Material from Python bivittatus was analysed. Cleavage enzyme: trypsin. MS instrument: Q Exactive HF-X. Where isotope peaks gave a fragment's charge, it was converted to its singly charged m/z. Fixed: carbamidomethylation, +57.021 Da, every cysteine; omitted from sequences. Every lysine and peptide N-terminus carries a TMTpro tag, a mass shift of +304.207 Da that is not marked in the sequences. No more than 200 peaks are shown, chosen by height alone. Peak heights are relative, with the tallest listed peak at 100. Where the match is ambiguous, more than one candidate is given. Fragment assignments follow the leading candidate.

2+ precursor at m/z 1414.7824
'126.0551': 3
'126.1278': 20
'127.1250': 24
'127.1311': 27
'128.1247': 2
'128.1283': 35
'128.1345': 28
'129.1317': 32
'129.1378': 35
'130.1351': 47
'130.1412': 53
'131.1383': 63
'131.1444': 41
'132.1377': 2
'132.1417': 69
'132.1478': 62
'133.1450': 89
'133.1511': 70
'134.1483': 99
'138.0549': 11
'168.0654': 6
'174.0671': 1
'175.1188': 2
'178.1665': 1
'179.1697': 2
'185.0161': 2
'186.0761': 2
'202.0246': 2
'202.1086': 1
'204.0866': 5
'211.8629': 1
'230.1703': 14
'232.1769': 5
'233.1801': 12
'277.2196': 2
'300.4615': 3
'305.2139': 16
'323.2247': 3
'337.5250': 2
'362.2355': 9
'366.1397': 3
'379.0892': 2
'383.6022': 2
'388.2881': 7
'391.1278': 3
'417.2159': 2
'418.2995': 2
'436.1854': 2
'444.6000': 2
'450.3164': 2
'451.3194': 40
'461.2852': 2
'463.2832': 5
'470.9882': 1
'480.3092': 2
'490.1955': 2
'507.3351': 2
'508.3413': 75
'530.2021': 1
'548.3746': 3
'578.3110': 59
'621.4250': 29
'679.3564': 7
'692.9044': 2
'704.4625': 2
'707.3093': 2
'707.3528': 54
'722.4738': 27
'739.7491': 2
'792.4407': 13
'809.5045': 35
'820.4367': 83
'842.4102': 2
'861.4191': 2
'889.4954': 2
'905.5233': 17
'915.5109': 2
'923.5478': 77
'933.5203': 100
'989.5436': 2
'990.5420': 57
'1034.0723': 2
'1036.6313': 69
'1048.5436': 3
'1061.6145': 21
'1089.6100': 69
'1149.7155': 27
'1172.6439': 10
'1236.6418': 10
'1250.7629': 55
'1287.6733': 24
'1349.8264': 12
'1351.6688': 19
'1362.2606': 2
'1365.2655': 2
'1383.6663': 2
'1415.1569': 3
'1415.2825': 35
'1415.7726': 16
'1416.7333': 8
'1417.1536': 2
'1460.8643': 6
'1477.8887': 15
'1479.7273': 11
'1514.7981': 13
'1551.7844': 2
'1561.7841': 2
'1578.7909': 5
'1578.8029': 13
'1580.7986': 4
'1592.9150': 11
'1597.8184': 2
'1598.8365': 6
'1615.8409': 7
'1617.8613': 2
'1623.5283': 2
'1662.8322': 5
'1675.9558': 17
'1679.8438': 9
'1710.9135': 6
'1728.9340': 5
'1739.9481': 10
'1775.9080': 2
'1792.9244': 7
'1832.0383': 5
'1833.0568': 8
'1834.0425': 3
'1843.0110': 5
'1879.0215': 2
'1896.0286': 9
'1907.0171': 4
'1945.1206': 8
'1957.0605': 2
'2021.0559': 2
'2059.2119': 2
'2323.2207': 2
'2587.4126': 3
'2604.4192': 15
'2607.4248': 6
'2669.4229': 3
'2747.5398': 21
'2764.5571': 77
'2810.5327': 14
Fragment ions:
126.1278  reporter
127.1250  reporter
127.1311  reporter
128.1247  reporter
128.1283  reporter
128.1345  reporter
129.1317  reporter
129.1378  reporter
130.1351  reporter
130.1412  reporter
131.1383  reporter
131.1444  reporter
132.1377  reporter
132.1417  reporter
132.1478  reporter
133.1450  reporter
133.1511  reporter
134.1483  reporter
305.2139  cleaved tag
362.2355  b1+
391.1278  M(ox)DQ internal
417.2159  LGVM(ox) internal
451.3194  y1+
463.2832  b2+
490.1955  VM(ox)DQ internal
508.3413  y2+
578.3110  b3+
621.4250  y3+
679.3564  a4+
704.4625  y4-H2O+
707.3528  b4+
722.4738  y4+
792.4407  a5+
809.5045  y5+
820.4367  b5+
905.5233  a6+
915.5109  b6-H2O+
923.5478  y6+
933.5203  b6+
990.5420  b7+
1036.6313  y7+
1061.6145  y17++
1089.6100  b8+
1149.7155  y8+
1172.6439  b9-CH4SO+
1236.6418  b9+
1250.7629  y9+
1287.6733  b10-CH4SO+
1349.8264  y10+
1351.6688  b10+
1460.8643  y11-NH3+
1477.8887  y11+
1479.7273  b11+
1514.7981  b12-CH4SO+
1561.7841  b12-NH3+
1578.8029  b12+
1592.9150  y12+
1615.8409  b13-CH4SO+
1662.8322  b13-NH3+
1675.9558  y13-CH4SO+
1679.8438  b13+
1728.9340  b14-CH4SO+
1739.9481  y13+
1775.9080  b14-NH3+
1792.9244  b14+
1832.0383  y15-CH4SO+
1833.0568  y15-CH4SO+ isotope
1834.0425  y15-CH4SO+ 2nd isotope
1879.0215  y15-NH3+
1896.0286  y15+
1945.1206  y16-CH4SO+
Candidate sequences:
  GTDELLGVM(ox)DQVTIINSTLGK (near certain)
PTMs: oxidation on M9 | Formula: C110[13C]14H212N26[15N]4O41S | Monoisotopic mass: 2827.5498 Da | Error: +0.2 ppm | Observed mass: 2827.550 Da | Order not fixed by the main ion series: none